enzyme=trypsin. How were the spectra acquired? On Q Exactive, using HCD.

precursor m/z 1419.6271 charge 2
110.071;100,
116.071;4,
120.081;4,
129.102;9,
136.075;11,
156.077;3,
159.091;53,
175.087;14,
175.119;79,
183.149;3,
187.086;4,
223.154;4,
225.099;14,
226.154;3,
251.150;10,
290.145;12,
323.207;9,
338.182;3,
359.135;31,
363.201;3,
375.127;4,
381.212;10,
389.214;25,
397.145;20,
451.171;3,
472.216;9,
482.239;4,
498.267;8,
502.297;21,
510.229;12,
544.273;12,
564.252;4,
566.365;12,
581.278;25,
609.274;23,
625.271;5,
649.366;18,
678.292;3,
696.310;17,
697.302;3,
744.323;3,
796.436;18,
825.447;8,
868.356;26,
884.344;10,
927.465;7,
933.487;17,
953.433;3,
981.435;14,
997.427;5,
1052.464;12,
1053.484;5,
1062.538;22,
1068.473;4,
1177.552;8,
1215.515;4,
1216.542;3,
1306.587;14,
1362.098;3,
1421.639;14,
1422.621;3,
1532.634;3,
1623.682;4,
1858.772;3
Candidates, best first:
- DGWLHSGDIAYW[+15.9949]DEDEHFFIVDR [0.45]
- DGWLHSGDLAYW[+15.9949]DEDEHFFIVDR [0.45]
These differ only by I and L, which have the same mass.
Observed mass: 2837.240 Da
Peak annotations (best match):
* 175.12 = y1
* 290.15 = y2
* 389.21 = y3
* 502.30 = y4
* 649.37 = y5
* 796.44 = y6
* 933.49 = y7
* 1062.54 = y8
* 1177.55 = y9
* 1306.59 = y10
* 1421.64 = y11
* 1623.68 = y12
* 1362.10 = y22^2
* 359.14 = b3
* 472.22 = b4
* 609.27 = b5
* 696.31 = b6
* 868.36 = b8
* 981.44 = b9
* 1052.46 = b10
* 1532.63 = b13
* 678.29 = b6-H2O
* 581.28 = a5
* 223.15 = int(LH-CO)
* 225.10 = int(HS)
* 251.15 = int(LH)
* 338.18 = int(LHS)
* 397.15 = int(HSGD)
* 110.07 = imm H
* 120.08 = imm F
* 136.08 = imm Y
* 159.09 = imm W